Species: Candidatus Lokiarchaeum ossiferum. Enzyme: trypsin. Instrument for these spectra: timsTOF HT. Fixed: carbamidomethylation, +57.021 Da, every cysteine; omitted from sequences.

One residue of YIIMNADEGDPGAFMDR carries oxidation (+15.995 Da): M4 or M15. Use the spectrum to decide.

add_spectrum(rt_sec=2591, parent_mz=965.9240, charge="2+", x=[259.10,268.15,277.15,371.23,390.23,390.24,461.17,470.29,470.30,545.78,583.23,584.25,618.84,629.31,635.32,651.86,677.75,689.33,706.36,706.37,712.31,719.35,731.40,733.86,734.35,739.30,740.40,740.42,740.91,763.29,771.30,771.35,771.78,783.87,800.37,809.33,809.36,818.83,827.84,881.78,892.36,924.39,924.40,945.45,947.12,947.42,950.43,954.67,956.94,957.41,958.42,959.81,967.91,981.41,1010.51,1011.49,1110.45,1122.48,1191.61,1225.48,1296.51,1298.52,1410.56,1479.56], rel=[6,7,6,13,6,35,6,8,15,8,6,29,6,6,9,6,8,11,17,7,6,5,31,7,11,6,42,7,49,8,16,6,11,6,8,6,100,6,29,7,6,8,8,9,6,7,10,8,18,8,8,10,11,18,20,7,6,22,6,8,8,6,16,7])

Position of the modification: M15. Written out: YIIMNADEGDPGAFM(+15.99)DR. Take y4 at 584.25, y7 at 809.36 and b10 at 1122.48: this evidence fits M15 and not M4.

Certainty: confident, 99%
Peak annotations: {"b2": 277.15, "b3": 390.24, "y4": 584.25, "b5": 635.32, "b6-NH3": 689.33, "b6": 706.36, "y6": 712.31, "y14-CH4SO++": 739.30, "y14++": 771.30, "y7": 809.36, "y15-H2O++": 818.83, "y15++": 827.84, "y8": 924.39, "b8": 950.43, "precursor-NH3++": 957.41, "y9": 981.41, "y10": 1110.45, "b10": 1122.48, "y11": 1225.48, "y12": 1296.51, "y13": 1410.56}